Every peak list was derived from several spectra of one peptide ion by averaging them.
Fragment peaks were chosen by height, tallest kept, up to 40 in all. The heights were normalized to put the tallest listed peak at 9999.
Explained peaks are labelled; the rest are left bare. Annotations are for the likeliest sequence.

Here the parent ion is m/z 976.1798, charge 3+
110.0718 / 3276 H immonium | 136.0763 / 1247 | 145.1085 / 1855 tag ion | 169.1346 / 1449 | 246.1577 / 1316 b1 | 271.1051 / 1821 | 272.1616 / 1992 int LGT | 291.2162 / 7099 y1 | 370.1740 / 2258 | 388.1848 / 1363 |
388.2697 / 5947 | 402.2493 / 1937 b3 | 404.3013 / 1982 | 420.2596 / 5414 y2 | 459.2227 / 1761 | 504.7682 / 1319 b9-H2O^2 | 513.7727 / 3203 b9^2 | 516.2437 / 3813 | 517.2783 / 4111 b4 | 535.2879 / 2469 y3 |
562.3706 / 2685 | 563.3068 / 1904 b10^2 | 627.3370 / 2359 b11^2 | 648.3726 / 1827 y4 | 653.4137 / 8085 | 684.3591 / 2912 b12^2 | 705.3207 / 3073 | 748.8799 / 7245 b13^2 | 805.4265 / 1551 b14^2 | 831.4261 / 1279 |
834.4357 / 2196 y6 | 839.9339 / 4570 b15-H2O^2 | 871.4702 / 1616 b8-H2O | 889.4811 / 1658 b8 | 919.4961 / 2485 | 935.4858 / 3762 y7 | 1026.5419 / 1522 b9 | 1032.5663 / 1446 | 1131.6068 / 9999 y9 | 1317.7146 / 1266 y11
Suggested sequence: [iTRAQ4plex]-TVGDLGTTHVQNEISVPVTGEIDEK[iTRAQ4plex] 99%
PTMs: an iTRAQ 4-plex tag on the N-terminus and an iTRAQ 4-plex tag on K25; Molecular formula: C120[13C]6H208N32[15N]2O45; Theoretical neutral mass: 2925.5175 Da; Matched intensity: 66%; Residues whose order the peaks leave open: V2-G3, L5-T8, S15-V16, P17-V18, G20-E21

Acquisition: This one is from Plasmodium falciparum. The fragmentation method was HCD.